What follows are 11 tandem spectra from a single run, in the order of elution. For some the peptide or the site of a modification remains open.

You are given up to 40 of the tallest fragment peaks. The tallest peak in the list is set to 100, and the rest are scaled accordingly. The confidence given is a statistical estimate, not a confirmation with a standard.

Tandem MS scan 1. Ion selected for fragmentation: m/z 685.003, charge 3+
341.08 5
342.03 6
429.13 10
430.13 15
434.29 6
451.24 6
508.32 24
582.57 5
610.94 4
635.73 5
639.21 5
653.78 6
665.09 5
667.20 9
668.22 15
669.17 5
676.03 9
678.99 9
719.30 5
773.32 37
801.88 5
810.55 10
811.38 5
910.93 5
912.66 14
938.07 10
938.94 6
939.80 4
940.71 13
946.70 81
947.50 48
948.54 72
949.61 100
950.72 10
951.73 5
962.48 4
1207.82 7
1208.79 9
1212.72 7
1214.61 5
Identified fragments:
| m/z | ion |
|---|---|
| 451.24 | y1 |
| 508.32 | y2 |
| 610.94 | y10++ |
| 639.21 | y11++ |
| 810.55 | y15++ |
| 773.32 | b14++ |
| 667.20 | b12-H2O++ |
| 678.99 | p-H2O+++ |
Shortlist:
#1 [TMTpro]-EEAAAGSGSTGEGDGK[TMTpro] plus a sodium ion in place of a proton (+21.982 Da), site not determined [0.40]

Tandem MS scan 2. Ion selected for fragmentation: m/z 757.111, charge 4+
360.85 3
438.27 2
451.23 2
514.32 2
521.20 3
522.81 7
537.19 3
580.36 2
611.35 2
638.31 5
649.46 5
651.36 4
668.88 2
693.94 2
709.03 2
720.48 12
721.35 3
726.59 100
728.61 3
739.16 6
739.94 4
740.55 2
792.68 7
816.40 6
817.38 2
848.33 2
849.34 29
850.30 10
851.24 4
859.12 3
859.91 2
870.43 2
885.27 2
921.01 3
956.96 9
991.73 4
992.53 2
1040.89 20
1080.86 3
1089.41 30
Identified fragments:
| m/z | ion |
|---|---|
| 451.23 | y1 |
| 651.36 | y3 |
| 885.27 | y13++ |
| 921.01 | y14++ |
| 1040.89 | y17++ |
| 1089.41 | y18++ |
| 726.59 | y18+++ |
| 521.20 | b2 |
| 649.46 | b3 |
| 720.48 | b4 |
| 849.34 | b5 |
| 721.35 | b4 M+1 |
| 850.30 | b5 M+1 |
Shortlist:
#1 [TMTpro]-SEQAEPPAAADTHEAGDQNEAEK[TMTpro], carrying a sodium ion in place of a proton (+21.982 Da) at an undetermined site [0.90]

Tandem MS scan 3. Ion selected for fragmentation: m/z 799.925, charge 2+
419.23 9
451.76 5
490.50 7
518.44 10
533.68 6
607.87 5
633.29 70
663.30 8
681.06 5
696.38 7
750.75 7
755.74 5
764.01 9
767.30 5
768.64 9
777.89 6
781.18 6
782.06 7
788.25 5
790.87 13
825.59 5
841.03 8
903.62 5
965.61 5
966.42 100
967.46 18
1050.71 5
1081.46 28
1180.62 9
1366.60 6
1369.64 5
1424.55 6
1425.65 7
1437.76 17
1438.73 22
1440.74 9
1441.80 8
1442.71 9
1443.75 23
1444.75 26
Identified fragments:
| m/z | ion |
|---|---|
| 696.38 | y6 |
| 966.42 | y9 |
| 1081.46 | y10 |
| 1180.62 | y11 |
| 419.23 | b1 |
| 518.44 | b2 |
| 633.29 | b3 |
| 903.62 | b6 |
| 1424.55 | b11 |
| 790.87 | p-H2O++ |
| 967.46 | y9 M+1 |
| 1425.65 | b11 M+1 |
Shortlist:
#1 [TMTpro]-NVN[Deamidated]GVNYASVTR [0.95]

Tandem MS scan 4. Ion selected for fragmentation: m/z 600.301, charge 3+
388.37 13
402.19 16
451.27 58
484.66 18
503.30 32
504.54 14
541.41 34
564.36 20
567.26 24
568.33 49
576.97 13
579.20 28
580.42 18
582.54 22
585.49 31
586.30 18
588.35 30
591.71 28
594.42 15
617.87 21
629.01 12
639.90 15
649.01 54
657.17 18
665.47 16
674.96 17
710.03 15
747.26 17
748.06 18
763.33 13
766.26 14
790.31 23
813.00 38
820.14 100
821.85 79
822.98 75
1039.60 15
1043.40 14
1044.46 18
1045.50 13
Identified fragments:
| m/z | ion |
|---|---|
| 402.19 | y3 |
| 503.30 | y4 |
| 567.26 | b2 |
| 484.66 | b6++ |
| 649.01 | b9++ |
| 763.33 | b11++ |
| 813.00 | b12++ |
| 665.47 | y12-H2O++ |
| 639.90 | b9-H2O++ |
| 594.42 | p-H2O+++ |
Shortlist:
#1 [TMTpro]-FN[Deamidated]SANEDNVTQVR [0.40]
#2 [TMTpro]-FNSAN[Deamidated]EDNVTQVR [0.05]

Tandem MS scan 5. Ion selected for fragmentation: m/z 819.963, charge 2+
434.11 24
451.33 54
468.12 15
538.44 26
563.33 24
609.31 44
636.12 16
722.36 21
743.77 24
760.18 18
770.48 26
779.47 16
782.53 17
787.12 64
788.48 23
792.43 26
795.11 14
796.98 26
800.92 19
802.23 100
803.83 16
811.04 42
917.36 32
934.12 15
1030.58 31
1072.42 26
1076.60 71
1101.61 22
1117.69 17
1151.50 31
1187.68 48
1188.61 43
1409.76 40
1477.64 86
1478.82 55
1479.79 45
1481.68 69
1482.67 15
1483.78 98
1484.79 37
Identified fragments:
| m/z | ion |
|---|---|
| 451.33 | y1 |
| 538.44 | y2 |
| 609.31 | y3 |
| 722.36 | y4 |
| 1076.60 | y7 |
| 434.11 | b1 |
| 563.33 | b2 |
| 788.48 | b4 |
| 917.36 | b5 |
| 1030.58 | b6 |
| 1101.61 | b7 |
| 770.48 | b4-H2O |
| 811.04 | p-H2O++ |
Shortlist:
#1 [TMTpro]-ET[Formyl]PQEIASK[TMTpro] [0.90]

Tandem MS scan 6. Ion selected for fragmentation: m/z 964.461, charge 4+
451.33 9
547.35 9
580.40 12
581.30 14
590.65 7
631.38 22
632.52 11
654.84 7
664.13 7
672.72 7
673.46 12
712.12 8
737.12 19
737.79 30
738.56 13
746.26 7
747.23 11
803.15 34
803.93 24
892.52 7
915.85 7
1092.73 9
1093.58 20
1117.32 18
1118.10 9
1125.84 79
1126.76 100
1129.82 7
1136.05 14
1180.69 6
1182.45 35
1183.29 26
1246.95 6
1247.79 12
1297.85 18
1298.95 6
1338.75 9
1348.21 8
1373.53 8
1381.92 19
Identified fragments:
| m/z | ion |
|---|---|
| 451.33 | y1 |
| 580.40 | y2 |
| 1093.58 | y7 |
| 547.35 | y7++ |
| 1180.69 | y8 |
| 654.84 | y9++ |
| 712.12 | y10++ |
| 1125.84 | y18++ |
| 1182.45 | y19++ |
| 1246.95 | y20++ |
| 1297.85 | y21++ |
| 1348.21 | y22++ |
| 631.38 | b9++ |
| 803.15 | b12++ |
| 1381.92 | b23++ |
Shortlist:
#1 [TMTpro]-QADVADQQTTELPAEN[Deamidated]GETENQSPASEEEK[TMTpro] [0.60]
#2 [TMTpro]-QADVADQQTTELPAENGETEN[Deamidated]QSPASEEEK[TMTpro] [0.15]

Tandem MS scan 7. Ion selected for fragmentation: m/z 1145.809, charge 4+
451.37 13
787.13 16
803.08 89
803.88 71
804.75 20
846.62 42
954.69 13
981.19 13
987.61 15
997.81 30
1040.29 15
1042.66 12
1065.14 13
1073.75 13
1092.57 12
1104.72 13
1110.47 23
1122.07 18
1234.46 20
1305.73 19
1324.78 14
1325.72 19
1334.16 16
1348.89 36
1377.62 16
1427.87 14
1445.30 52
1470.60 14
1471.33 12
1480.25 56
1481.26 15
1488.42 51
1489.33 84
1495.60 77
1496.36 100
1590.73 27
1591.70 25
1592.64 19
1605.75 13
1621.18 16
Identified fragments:
| m/z | ion |
|---|---|
| 451.37 | y1 |
| 803.08 | y12++ |
| 846.62 | y13++ |
| 1495.60 | y25++ |
| 1104.72 | b7 |
| 1590.73 | b12 |
| 1488.42 | b25++ |
| 1305.73 | y9-H2O |
| 1591.70 | b12 M+1 |
Shortlist:
#1 [TMTpro]-NIQQDNSEAGTQPQVQTDGQQTSQSPPSPELTSEESK[TMTpro] via the M+1 peak [0.50]

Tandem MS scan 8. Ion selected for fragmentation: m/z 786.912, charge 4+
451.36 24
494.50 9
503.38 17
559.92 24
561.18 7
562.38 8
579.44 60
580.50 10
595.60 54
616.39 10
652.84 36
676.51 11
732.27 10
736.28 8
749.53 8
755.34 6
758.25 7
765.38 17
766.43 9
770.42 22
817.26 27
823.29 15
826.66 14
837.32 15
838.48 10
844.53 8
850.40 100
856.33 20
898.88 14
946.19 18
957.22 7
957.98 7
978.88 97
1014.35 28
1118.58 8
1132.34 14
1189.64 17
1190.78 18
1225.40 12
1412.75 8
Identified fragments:
| m/z | ion |
|---|---|
| 451.36 | y1 |
| 579.44 | y2 |
| 765.38 | y4 |
| 758.25 | y12++ |
| 978.88 | y16++ |
| 1014.35 | y17++ |
| 736.28 | b4 |
| 837.32 | b5 |
| 503.38 | b7++ |
| 1118.58 | b8 |
| 559.92 | b8++ |
| 1189.64 | b9 |
| 595.60 | b9++ |
| 1190.78 | b21++ |
| 561.18 | y2-H2O |
| 562.38 | y2-NH3 |
| 749.53 | y12-H2O++ |
| 580.50 | y2 M+1 |
| 766.43 | y4 M+1 |
| 838.48 | b5 M+1 |
Shortlist:
#1 [TMTpro]-DSTQTPAIAPQSQPAATDSSVSVQK[TMTpro], carrying a sodium ion in place of a proton (+21.982 Da) at an undetermined site [0.40]

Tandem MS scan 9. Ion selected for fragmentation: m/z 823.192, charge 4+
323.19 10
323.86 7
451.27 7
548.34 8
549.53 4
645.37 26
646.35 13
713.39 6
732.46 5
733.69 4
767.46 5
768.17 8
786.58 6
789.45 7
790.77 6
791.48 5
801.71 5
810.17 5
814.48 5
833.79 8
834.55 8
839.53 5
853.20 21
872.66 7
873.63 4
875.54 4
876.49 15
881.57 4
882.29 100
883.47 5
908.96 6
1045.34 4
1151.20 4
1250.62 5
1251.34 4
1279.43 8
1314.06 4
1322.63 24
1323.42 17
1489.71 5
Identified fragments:
| m/z | ion |
|---|---|
| 451.27 | y1 |
| 548.34 | y2 |
| 645.37 | y3 |
| 323.19 | y3++ |
| 732.46 | y4 |
| 789.45 | y5 |
| 1251.34 | b18++ |
| 1279.43 | b19++ |
| 882.29 | b20+++ |
| 876.49 | b20-H2O+++ |
| 549.53 | y2 M+1 |
| 646.35 | y3 M+1 |
Shortlist:
#1 [TMTpro]-VGEVCHITCK[TMTpro]PEYAYGAAGSPPK[TMTpro] [0.90]

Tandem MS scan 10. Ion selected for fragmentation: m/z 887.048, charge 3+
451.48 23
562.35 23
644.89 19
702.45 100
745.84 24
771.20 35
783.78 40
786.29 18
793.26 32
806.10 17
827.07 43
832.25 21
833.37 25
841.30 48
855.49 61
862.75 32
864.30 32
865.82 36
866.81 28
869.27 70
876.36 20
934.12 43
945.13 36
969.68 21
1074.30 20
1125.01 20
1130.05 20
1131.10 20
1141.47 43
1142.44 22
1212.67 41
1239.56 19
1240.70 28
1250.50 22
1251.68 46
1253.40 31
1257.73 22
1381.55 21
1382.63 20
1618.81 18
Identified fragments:
| m/z | ion |
|---|---|
| 793.26 | y6 |
| 1141.47 | y9 |
| 841.30 | b5 |
| 1381.55 | b9 |
| 865.82 | b12++ |
| 934.12 | b13++ |
| 1239.56 | b18++ |
| 827.07 | b18+++ |
| 562.35 | y9-H2O++ |
| 745.84 | y12-H2O++ |
| 1142.44 | y9 M+1 |
| 1382.63 | b9 M+1 |
Shortlist:
#1 [TMTpro]-YNTASYFDDHPNHPFTDEY + a sodium ion in place of a proton (+21.982 Da) (site open) [0.40]

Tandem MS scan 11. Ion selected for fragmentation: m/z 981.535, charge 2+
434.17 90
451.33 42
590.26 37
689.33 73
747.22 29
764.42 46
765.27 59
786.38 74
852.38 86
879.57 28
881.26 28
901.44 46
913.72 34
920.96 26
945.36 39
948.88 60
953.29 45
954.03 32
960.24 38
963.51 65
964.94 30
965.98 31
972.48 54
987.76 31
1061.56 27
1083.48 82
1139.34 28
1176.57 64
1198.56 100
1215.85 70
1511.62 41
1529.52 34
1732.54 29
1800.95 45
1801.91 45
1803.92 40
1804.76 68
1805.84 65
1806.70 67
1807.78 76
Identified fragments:
| m/z | ion |
|---|---|
| 451.33 | y1 |
| 764.42 | y4 |
| 879.57 | y5 |
| 1215.85 | y8 |
| 765.27 | y11++ |
| 434.17 | b1 |
| 747.22 | b4 |
| 1083.48 | b7 |
| 1198.56 | b8 |
| 1511.62 | b11 |
| 590.26 | a3 |
| 972.48 | p-H2O++ |
Shortlist:
#1 [TMTpro]-ELAEAQDDSILK[TMTpro] + a sodium ion in place of a proton (+21.982 Da) (site open) [0.40]

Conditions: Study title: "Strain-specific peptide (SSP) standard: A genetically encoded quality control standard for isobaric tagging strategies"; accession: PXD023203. The sample originates from Mus musculus. Conditions of this sample: material: liver; mixed channels: liver from 8 mouse strains (129S1/SvImJ, A/J, C57BL/6J, CAST/EiJ, NOD/ShiLtJ, NZO/HlLtJ, PWK/PhJ, WSB/EiJ). The peptides come from proteins digested with trypsin. Instrument: Orbitrap Eclipse (fragmentation by CID). Low-resolution MS/MS; allow 0.5 m/z on fragment masses.